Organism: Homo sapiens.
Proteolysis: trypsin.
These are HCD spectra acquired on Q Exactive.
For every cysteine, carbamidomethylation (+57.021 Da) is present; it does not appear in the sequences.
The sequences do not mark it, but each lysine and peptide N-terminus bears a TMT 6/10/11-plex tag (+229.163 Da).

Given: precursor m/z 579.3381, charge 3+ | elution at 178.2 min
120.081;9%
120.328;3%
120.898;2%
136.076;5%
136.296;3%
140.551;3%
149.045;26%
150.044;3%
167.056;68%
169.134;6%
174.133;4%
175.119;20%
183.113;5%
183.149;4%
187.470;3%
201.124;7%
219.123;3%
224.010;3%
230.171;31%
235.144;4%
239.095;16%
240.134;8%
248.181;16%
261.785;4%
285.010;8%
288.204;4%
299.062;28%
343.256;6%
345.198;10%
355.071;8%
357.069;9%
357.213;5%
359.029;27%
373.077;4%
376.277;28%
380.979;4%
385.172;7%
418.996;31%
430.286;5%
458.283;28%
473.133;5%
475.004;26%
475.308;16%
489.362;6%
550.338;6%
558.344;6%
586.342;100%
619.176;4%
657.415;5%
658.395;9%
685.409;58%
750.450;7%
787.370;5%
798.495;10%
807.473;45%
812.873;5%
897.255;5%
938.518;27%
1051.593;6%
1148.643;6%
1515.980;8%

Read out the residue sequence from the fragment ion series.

The precursor m/z of 579.3381 at charge 3+ translates to a neutral mass of 1734.992 Da.

In the y series, reading runs from the C-terminus and begins at water plus a proton (19.018):
y1 175.119: +156.101 = R
y2 288.204: +113.085 = L/I
y4 550.338: +262.134 = maybe V + Y; order not shown
y6 750.450: +200.112 = maybe L/I + S, or T + V; order not shown
y7 807.473: +57.023 = G
y8 938.518: +131.045 = M
y9 1051.593: +113.075 = L/I
Beyond the last y ion, up to the whole peptide (MH+): 684.41 = an open gap

The b series goes from the N-terminus, and its starting value is a proton (1.007):
b1 345.198: +344.191 = D with the terminal +229.16
b2 458.283: +113.085 = L/I
b3 586.342: +128.059 = Q
b4 685.409: +99.067 = V
b5 798.495: +113.086 = L/I

Reading, N- to C-terminus: DLQVLMG<gap 200.112><gap 262.134>LR (unresolved stretches are given as masses). L is written for L/I.

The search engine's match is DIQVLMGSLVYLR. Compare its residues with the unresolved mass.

SL weighs 200.116, for the gap of 200.112.
VY weighs 262.132, for the gap of 262.134.
Whole peptide: calculated 1734.991 Da, measured 1734.992.

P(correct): 99%
Fragment assignments: 586.342 b3, 685.409 b4, 807.473 y7, 230.171 intact tag, 458.283 b2, 938.518 y8, 175.119 y1, 345.198 b1, 798.495 b5, 201.124 int. SL, 750.450 y6, 1051.593 y9, 550.338 y4, 558.344 a3, 136.076 Y immonium, 657.415 a4, 430.286 a2, 183.113 int. SL-H2O, 357.213 int. GSLV, 288.204 y2